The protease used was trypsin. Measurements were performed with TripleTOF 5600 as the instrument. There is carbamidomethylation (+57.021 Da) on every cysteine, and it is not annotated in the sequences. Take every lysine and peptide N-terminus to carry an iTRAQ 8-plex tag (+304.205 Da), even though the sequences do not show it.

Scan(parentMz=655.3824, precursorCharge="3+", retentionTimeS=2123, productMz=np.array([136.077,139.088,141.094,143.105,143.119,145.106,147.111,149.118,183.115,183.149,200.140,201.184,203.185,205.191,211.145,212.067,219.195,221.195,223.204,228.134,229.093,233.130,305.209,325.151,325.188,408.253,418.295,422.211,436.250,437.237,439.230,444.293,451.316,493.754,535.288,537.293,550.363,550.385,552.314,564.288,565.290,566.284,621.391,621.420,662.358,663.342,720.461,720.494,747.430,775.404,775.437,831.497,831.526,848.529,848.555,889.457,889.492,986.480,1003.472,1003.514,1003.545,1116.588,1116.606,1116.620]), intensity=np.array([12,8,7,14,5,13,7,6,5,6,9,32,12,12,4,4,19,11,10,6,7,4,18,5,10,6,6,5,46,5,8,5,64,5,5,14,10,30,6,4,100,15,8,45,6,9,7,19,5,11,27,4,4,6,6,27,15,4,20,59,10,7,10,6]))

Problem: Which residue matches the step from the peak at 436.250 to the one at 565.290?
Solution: Subtraction gives 129.040, which matches the residue mass of glutamate (E) (129.043).

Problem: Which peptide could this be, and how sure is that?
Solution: MEPLNNLQVAVK (99%)

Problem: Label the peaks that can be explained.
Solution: 451.316 (y(1)), 550.385 (y(2)), 621.420 (y(3)), 720.494 (y(4)), 848.555 (y(5)), 436.250 (b(1)), 565.290 (b(2)), 662.358 (b(3)), 775.437 (b(4)), 889.492 (b(5)), 1003.514 (b(6)), 1116.606 (b(7)), 831.526 (y(5)-NH3), 986.480 (b(6)-NH3), 408.253 (a(1)), 537.293 (a(2)), 183.149 (int PL-CO), 200.140 (int LN-CO), 211.145 (int PL), 228.134 (int LN), 229.093 (int NN), 325.188 (int PLN), 439.230 (int PLNN), 552.314 (int PLNNL)